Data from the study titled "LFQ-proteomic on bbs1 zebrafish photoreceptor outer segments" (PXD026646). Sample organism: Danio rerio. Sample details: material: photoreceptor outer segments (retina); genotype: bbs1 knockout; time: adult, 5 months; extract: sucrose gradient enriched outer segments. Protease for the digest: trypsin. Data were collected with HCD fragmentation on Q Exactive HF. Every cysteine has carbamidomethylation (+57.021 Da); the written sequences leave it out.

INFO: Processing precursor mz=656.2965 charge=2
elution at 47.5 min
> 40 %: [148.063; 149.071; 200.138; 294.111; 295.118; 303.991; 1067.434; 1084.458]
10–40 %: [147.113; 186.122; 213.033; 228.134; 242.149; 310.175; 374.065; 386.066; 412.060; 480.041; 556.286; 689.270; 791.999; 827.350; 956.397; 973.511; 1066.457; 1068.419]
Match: NLQESEDWYK
Probability: 0.65
Other contenders: NIQESEDWYK (confidence 0.35)
I/L variants: identical fragment masses.
What each peak is for the leading candidate: {"a2": 200.138, "y8-NH3": 1067.434, "y8": 1084.458, "y7": 956.397, "y1": 147.113, "b2": 228.134, "y8-H2O": 1066.457, "y6": 827.350, "y2": 310.175}